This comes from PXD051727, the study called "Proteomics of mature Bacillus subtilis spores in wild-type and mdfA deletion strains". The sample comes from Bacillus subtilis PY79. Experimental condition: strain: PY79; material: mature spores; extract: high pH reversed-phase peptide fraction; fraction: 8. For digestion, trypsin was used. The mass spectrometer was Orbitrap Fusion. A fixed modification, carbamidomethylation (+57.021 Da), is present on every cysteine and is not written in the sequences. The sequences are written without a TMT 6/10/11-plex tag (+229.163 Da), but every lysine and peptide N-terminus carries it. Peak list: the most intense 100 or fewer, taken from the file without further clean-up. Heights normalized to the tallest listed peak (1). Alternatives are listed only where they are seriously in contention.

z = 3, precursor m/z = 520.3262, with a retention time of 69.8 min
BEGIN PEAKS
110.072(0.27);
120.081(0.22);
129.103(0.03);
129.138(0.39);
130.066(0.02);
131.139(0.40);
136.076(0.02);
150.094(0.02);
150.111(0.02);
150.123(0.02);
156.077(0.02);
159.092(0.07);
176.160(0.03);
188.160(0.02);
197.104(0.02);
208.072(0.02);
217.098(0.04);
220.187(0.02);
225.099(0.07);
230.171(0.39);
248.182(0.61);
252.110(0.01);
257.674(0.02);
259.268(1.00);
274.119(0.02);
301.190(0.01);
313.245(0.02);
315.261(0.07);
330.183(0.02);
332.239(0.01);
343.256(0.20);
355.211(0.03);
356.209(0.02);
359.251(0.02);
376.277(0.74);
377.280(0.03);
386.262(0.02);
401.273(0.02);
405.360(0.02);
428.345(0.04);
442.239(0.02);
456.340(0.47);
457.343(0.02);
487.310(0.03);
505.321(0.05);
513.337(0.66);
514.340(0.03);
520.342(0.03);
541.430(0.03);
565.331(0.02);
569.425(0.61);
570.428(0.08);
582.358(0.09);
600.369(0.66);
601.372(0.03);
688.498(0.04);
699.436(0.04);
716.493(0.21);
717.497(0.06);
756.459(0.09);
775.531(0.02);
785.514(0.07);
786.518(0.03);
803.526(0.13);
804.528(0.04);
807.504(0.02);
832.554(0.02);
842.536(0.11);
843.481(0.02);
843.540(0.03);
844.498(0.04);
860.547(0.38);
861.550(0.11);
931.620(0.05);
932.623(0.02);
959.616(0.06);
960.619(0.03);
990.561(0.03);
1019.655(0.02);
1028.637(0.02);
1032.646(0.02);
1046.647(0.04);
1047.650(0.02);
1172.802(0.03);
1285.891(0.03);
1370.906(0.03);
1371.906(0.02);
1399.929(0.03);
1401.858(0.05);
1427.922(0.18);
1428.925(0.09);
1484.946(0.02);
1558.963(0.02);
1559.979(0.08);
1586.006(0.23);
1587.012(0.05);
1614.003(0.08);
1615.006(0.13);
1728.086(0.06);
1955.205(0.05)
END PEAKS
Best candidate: LILFSGVSHK
Chance of being right: 99%
Mods: only the fixed ones; Intensity explained: 67%; Source protein: Putative Rieske 2Fe-2S iron-sulfur protein YhfW (yhfW, O07622); Organism: Bacillus subtilis; Residues whose order the peaks leave open: none
Assigned peaks:
* 376.277 = y1
* 513.337 = y2
* 600.369 = y3
* 699.436 = y4
* 756.459 = y5
* 990.561 = y7
* 343.256 = b1
* 456.340 = b2
* 569.425 = b3
* 716.493 = b4
* 803.526 = b5
* 860.547 = b6
* 959.616 = b7
* 1046.647 = b8
* 359.251 = y1-17
* 582.358 = y3-18
* 785.514 = b5-18
* 842.536 = b6-18
* 1028.637 = b8-18
* 315.261 = a1
* 428.345 = a2
* 541.430 = a3
* 688.498 = a4
* 775.531 = a5
* 832.554 = a6
* 931.620 = a7
* 197.104 = internal SH-28
* 225.099 = internal SH
* 110.072 = H immonium
* 120.081 = F immonium
* 230.171 = whole tag
* 129.138 = reporter ion
* 131.139 = reporter ion
* 377.280 = y1 iso1
* 457.343 = b2 iso1
* 514.340 = y2 iso1
* 570.428 = b3 iso1
* 601.372 = y3 iso1
* 717.497 = b4 iso1
* 786.518 = b5-18 iso1
* 804.528 = b5 iso1
* 843.540 = b6-18 iso1
* 861.550 = b6 iso1
* 932.623 = a7 iso1
* 960.619 = b7 iso1
* 1047.650 = b8 iso1